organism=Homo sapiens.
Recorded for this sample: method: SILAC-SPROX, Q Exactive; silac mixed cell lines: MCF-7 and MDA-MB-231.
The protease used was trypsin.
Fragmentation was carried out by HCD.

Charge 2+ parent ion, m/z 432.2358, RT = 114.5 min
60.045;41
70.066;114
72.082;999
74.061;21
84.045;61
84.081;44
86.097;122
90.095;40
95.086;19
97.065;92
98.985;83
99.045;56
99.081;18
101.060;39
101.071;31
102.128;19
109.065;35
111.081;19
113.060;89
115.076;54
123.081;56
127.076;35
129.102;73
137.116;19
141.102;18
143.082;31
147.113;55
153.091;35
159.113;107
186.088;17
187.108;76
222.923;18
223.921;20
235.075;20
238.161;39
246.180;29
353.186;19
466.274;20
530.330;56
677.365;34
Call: VSM[+15.9949]VGQVK (prob. 0.98)
Calculated mass: 862.4582 Da; Precursor error: -1.4 ppm; Cleavages seen: 4 of 7; Protein: Protein phosphatase methylesterase 1 (PPME1, Q9Y570); Precursor neutral mass: 862.457 Da
Annotation: immonium S (60.045), immonium V (72.082), immonium Q-NH3 (84.045), immonium K-NH3 (84.081), immonium Q (101.071), y1-H2O (129.102), y1 (147.113), a2 (159.113), GQ internal (186.088), b2 (187.108), SM[+15.9949] internal (235.075), y2 (246.180), y5 (530.330), y6 (677.365)